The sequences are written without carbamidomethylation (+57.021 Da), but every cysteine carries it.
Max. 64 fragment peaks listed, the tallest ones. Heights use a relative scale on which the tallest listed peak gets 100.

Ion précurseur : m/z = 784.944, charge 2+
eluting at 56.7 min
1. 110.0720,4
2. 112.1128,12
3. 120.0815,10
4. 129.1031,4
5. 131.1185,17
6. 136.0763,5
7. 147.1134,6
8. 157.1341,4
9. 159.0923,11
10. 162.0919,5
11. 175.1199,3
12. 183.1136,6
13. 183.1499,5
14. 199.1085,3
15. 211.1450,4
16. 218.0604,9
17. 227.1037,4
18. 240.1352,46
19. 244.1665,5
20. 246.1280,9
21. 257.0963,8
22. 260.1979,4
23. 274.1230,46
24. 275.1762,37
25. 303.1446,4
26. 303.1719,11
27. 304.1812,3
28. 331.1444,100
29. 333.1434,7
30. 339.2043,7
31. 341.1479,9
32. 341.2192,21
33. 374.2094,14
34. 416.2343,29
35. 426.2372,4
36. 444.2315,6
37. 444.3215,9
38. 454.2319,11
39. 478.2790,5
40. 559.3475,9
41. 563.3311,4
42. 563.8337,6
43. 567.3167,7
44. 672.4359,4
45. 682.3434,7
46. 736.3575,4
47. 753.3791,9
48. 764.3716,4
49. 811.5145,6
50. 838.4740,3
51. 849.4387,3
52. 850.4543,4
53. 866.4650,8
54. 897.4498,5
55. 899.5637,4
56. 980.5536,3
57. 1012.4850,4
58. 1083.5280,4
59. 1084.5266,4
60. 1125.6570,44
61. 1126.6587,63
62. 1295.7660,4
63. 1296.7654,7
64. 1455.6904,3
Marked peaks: {"y1": 147.1134, "y2": 260.1979, "y4": 444.3215, "y5": 559.3475, "y6": 672.4359, "y8": 899.5637, "y10": 1125.6570, "y10²⁺": 563.3311, "y12": 1295.7660, "b2": 274.1230, "b3": 331.1444, "b4": 444.2315, "b8": 897.4498, "y1-H2O": 129.1031, "a2": 246.1280, "a4": 416.2343, "int. PEN": 341.1479, "int. NLI": 341.2192, "int. IPEN": 454.2319, "int. PENLI": 567.3167, "int. PENLID": 682.3434}
Matches: {"LCGIPENLIDALLK": "high"}
Formula: C70H121N17O21S | Explained intensity: 47% | Cleavages seen: 9 of 13 | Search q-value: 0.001 | Protein's organism: Homo sapiens | Measured neutral mass: 1567.873 Da | Order not fixed by the main ion series: L1-C2, P5-E6, N7-L8, A11-L12

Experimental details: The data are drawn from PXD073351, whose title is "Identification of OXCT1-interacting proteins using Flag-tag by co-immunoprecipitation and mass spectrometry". Source species: Homo sapiens. Sample details: strain: Huh7; material: cells; extract: Flag immunoprecipitate, in-gel trypsin digest. Enzyme used for proteolysis: trypsin. Fragmentation by HCD; spectra measured on Q Exactive HF-X.